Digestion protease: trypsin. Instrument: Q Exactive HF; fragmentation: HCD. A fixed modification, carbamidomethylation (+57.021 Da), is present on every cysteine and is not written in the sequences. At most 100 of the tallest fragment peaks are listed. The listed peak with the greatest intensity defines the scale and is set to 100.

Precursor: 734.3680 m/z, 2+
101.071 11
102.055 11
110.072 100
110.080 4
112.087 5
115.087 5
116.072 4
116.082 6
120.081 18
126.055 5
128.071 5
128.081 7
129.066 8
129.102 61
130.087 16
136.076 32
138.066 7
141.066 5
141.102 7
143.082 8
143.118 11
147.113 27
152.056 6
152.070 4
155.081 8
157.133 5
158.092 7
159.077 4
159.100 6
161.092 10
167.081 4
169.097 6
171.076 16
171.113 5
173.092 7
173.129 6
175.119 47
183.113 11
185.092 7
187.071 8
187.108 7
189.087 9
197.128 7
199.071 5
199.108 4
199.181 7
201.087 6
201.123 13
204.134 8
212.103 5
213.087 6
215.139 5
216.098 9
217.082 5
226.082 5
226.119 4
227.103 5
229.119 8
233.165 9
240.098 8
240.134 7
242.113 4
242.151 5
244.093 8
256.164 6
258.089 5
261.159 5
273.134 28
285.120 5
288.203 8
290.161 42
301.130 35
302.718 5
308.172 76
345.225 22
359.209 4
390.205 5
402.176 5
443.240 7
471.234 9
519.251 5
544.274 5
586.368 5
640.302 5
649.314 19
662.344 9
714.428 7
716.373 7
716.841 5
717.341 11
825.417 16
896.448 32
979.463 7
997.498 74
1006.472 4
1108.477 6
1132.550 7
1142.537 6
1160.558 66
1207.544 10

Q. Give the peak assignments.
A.
ion	m/z
y1 +R	175.119
y2 +L	288.203
y3 +G	345.225
y6 +TSE	662.344
y7 +Y	825.417
y8 +A	896.448
y9 +T	997.498
y10 +Y	1160.558
y11++ +H	649.314
b2 +GI	171.113
b3 +H	308.172
b4 +Y	471.234
y1-NH3	158.092
y5-NH3	544.274
y11-H2O++	640.302
b3-H2O	290.161
a2	143.118
a4	443.240
internal-TA-H2O	155.081
internal-EG-CO	159.077
internal-TS-CO	161.092
internal-TS-H2O	171.076
internal-TA	173.092
internal-EG	187.071
internal-TS	189.087
internal-SE-H2O	199.071
internal-SE	217.082
internal-HY-CO	273.134
internal-HY	301.130
internal-HYT	402.176
immonium E	102.055
immonium H	110.072
immonium R-NH3	112.087
immonium Y	136.076

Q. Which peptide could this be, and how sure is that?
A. {"GIHYTAYTSEGLR": "secure"}

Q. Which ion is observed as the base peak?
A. The ion observed at m/z 110.072 is immonium H. It represents the immonium ion of histidine.

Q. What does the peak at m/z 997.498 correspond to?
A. Ion y9 is the peak at m/z 997.498: the last 9 residues (TAYTSEGLR), charge 1+.